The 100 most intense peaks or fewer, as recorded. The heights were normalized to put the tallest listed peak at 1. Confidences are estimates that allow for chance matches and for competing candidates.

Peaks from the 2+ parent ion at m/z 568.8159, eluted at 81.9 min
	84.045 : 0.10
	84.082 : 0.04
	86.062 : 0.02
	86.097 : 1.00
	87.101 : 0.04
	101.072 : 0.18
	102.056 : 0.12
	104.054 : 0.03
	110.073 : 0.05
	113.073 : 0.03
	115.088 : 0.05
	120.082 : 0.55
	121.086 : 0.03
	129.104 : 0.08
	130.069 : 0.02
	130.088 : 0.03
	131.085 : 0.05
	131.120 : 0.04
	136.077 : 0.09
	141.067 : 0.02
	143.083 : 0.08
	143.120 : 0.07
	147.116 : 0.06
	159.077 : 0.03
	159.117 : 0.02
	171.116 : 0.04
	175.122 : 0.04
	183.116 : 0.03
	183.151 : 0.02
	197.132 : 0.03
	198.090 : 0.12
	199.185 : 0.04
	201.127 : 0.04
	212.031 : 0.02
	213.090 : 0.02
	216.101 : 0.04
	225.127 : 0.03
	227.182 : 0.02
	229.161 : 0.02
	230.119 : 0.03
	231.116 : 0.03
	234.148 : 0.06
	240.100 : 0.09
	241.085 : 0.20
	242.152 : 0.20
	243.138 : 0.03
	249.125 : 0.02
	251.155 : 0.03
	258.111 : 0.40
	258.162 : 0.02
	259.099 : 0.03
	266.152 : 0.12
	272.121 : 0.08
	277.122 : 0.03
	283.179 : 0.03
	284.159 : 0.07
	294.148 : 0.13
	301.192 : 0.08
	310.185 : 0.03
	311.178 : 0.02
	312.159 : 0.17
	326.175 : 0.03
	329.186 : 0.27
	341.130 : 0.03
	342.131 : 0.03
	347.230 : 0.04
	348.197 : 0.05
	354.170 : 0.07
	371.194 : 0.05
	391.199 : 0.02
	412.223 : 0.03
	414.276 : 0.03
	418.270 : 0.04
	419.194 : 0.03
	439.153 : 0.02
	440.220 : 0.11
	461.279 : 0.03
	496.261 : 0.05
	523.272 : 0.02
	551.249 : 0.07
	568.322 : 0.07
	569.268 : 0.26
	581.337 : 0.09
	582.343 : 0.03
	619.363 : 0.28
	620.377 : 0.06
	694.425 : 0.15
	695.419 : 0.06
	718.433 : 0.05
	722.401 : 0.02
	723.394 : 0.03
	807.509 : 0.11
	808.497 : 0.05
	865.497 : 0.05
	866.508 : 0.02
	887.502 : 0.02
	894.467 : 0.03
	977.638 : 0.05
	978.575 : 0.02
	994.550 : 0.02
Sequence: AAEFVPSFLR
Estimated probability: 0.35
Peak annotations:
L/I immonium: 86.097
F immonium: 120.082
y5: 619.363
E immonium: 102.056
E-H2O immonium: 84.045
b2: 143.083
b3: 272.121
y7: 865.497
y6: 718.433
int. SFL: 348.197
a2: 115.088
y1: 175.122
L/I immonium+i: 87.101
b4: 419.194
F immonium+i: 121.086
y5^2: 310.185
y7+i: 866.508
a4: 391.199
y8: 994.550

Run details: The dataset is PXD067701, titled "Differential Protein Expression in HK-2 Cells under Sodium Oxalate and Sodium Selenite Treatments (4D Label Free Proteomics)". In terms of species, the sample is from Homo sapiens. The sample: strain: HK-2; material: cells. Proteins were proteolysed with trypsin. Acquisition details: instrument Q Exactive, fragmentation HCD.